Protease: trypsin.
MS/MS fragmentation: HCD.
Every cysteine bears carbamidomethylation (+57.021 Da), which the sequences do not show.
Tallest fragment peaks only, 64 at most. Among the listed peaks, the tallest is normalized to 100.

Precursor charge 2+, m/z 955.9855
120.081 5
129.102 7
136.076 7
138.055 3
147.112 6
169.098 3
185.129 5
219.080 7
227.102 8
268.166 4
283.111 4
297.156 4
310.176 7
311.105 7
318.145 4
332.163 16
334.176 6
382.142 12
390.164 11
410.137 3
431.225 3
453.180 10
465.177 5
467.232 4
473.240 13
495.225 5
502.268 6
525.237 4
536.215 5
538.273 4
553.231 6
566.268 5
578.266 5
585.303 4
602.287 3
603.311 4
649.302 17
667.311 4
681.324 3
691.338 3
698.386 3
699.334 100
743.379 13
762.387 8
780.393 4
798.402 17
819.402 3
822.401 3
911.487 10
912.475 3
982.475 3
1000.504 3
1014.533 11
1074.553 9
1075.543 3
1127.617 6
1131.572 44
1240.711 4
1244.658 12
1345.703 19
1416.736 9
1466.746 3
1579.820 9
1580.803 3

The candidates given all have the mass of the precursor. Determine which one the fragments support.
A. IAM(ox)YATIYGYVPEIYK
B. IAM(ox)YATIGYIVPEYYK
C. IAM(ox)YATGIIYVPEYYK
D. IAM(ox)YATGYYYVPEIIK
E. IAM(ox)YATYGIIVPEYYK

Answer: B (IAM(ox)YATIGYIVPEYYK).

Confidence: 99%
Peak identities:
| m/z | ion |
|---|---|
| 699.334 | y5 |
| 1131.572 | y9 |
| 1345.703 | y11 |
| 798.402 | y6 |
| 649.302 | b6-H2O |
| 332.163 | b3 |
| 473.240 | y3 |
| 1244.658 | y10 |
| 382.142 | int(AM(ox)Y) |
| 390.164 | int(PEY) |
| 911.487 | y7 |
| 453.180 | int(AM(ox)YA) |
| 1416.736 | y12 |
| 1074.553 | y8 |
| 1579.820 | y13 |
| 227.102 | int(PE) |
| 762.387 | b7-H2O |
| 219.080 | int(AM(ox)) |
| 310.176 | y2 |
| 129.102 | y1-H2O |
| 136.076 | immonium Y |
| 311.105 | int(M(ox)Y) |
| 553.231 | int(PEYY) |
| 502.268 | b5-CH4SO |
| 147.112 | y1 |
| 334.176 | int(IGY) |
| 185.129 | b2 |
| 566.268 | b5 |
| 495.225 | b4 |
| 467.232 | a4 |
| 538.273 | a5 |
| 780.393 | b7 |
| 268.166 | b3-CH4SO |
| 667.311 | b6 |
| 283.111 | int(M(ox)Y-CO) |
| 603.311 | b6-CH4SO |
| 982.475 | b9-H2O |
| 681.324 | y5-H2O |
| 819.402 | b8-H2O |
| 602.287 | y4 |
| 431.225 | b4-CH4SO |